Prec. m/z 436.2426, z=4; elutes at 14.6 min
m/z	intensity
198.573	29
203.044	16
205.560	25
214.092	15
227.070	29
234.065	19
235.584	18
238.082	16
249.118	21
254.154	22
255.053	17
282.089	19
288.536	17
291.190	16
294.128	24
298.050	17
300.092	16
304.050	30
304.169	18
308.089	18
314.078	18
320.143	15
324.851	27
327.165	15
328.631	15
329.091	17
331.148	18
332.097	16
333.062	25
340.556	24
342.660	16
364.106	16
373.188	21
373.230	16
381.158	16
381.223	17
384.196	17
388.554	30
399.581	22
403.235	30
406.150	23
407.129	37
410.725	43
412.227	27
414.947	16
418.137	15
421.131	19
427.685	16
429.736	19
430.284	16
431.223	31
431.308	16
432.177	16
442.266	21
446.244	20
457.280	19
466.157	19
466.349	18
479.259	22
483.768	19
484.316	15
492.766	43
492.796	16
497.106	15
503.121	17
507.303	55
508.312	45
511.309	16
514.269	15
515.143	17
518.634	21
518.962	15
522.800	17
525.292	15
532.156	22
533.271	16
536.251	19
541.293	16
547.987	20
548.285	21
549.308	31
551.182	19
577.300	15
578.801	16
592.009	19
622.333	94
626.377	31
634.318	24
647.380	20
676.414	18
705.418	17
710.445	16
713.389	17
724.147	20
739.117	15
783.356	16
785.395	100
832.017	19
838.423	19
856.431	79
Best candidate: STKNTILKAYDGRFK (fairly confident)
Calculated monoisotopic mass: 1740.9523 Da | Protein: Isocitrate dehydrogenase [NADP], mitochondrial (Idh2, P54071) | Location: 249-263
Peak assignments: {"254.154": "y(4)^2", "384.196": "y(6)-H2O^2", "431.223": "b(4)", "442.266": "int NTIL", "457.280": "int KNTI", "483.768": "y(8)-H2O^2", "492.766": "y(8)^2", "507.303": "y(4)", "514.269": "b(5)-H2O", "518.634": "y(13)^3", "549.308": "y(9)^2", "622.333": "y(5)", "647.380": "y(11)-H2O^2", "713.389": "y(12)^2", "785.395": "y(6)", "838.423": "y(7)-H2O", "856.431": "y(7)"}

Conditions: Species of origin: Mus musculus. Sample conditions: material: kidney; extract: endogenous peptide extract. No enzymatic digestion preceded the measurement of these peptides. Recorded on timsTOF HT.